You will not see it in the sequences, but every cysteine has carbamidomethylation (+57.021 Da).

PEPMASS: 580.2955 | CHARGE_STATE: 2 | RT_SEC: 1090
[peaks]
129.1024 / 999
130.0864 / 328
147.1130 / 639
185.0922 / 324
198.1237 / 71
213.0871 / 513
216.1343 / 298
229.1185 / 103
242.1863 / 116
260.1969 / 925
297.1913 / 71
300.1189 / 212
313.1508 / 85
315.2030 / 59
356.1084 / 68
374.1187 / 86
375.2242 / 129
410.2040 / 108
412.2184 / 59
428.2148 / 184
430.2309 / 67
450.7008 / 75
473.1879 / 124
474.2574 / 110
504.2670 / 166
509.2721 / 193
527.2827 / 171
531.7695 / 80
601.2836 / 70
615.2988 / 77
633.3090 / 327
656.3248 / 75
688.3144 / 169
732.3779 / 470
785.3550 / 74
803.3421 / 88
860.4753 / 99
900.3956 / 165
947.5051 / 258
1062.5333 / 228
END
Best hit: PDSKVEEDLK
P(correct): 99%
Could also be: none found
Molecular formula: C49H82N12O20
Mass error: -0.3 ppm
Matched intensity: 94%
Neutral mass: 1158.576 Da
Fragment ions: y1-H2O 129.1024, y1-NH3 130.0864, y1 147.1130, a2 185.0922, int. SK-H2O 198.1237, b2 213.0871, int. SK 216.1343, int. VE 229.1185, y2-H2O 242.1863, y2 260.1969, int. SKV-H2O 297.1913, b3 300.1189, int. SKV 315.2030, int. EED-H2O 356.1084, int. EED 374.1187, y3 375.2242, b4-H2O 410.2040, b4 428.2148, int. DSKV 430.2309, b8++ 450.7008, int. VEED 473.1879, y8++ 474.2574, y4 504.2670, b5-H2O 509.2721, b5 527.2827, y9++ 531.7695, y5-H2O 615.2988, y5 633.3090, b6 656.3248, y6 732.3779, y7 860.4753, b8 900.3956, y8 947.5051, y9 1062.5333

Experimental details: The sample: run type: standard. Which fragmentation method? HCD. No biological sample was used; the peptides were synthesised.